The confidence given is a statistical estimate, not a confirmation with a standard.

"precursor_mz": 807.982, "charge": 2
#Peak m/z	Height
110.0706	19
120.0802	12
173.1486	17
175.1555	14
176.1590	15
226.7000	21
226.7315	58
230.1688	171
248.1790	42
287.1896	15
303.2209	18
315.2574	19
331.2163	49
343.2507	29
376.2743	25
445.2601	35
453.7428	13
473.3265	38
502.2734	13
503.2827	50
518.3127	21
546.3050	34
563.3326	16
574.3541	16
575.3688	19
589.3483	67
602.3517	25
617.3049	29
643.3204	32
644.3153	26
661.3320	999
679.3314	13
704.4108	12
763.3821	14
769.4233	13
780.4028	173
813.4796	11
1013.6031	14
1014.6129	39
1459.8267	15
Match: [TMT6plex]-LC[Carbamidomethyl]VPLVEAQK[TMT6plex], probability 0.90
Elemental formula: C67[13C]8H129N15[15N]2O19S
Calculated monoisotopic mass: 1613.9580 Da
Intensity explained: 16%
Cleavages seen: 6 of 9
Measured neutral mass: 1613.949 Da
Fragment annotation: 230.1688: cleaved tag, 503.2827: b2, 343.2507: b1, 602.3517: b3, 376.2743: y1, 575.3688: y3, 315.2574: a1, 574.3541: a3, 704.4108: y4

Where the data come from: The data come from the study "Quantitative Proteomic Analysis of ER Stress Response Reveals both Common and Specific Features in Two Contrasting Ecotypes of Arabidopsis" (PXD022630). Derived from Arabidopsis thaliana. Recorded for this sample: material: whole seedlings. The enzyme used for digestion was trypsin. Note that the data were acquired on Q Exactive with HCD fragmentation.